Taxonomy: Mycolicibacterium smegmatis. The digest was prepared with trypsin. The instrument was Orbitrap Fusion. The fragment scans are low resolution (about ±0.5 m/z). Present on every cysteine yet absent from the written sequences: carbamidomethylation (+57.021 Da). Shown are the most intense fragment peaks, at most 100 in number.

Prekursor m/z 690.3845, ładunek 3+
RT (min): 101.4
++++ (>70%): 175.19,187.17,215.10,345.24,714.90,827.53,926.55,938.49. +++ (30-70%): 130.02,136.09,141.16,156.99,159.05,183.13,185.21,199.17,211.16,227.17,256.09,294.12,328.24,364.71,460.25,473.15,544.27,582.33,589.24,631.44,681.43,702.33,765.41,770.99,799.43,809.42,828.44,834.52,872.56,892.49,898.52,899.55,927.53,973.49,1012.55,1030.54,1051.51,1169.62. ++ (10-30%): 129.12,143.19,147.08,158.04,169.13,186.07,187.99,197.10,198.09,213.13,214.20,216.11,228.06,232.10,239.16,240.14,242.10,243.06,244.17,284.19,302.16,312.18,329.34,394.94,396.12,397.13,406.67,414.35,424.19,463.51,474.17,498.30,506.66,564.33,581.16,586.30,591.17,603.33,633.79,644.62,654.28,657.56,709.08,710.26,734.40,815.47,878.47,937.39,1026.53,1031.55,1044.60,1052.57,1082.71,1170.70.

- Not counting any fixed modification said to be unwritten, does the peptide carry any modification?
  No modification to report.

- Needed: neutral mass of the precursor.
  The expression (m/z − 1.00728) × 3 evaluates to 2068.132 Da.

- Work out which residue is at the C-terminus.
  It is arginine (R).

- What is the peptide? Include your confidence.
  VDRPYPVVIGTGLLEDLGR (0.99)

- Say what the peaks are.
  b2 215.10
b7 827.53
a2 187.17
b8 926.55
y1 175.19
y3 345.24
y6 702.33
b6(2+) 364.71
b5 631.44
y10 1030.54
y8 872.56
y5 589.24
imm. Y 136.09
b7 iso1 828.44
b8 iso1 927.53
b7-H2O 809.42
y4 460.25
y9 973.49
y7 815.47
a5 603.33
b7(2+) 414.35
y10 iso1 1031.55
b2-H2O 197.10
y2 232.10

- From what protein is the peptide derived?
  3-dehydroquinate synthase (aroB, I7G891), residues 11 to 29.

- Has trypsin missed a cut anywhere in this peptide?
  No missed sites.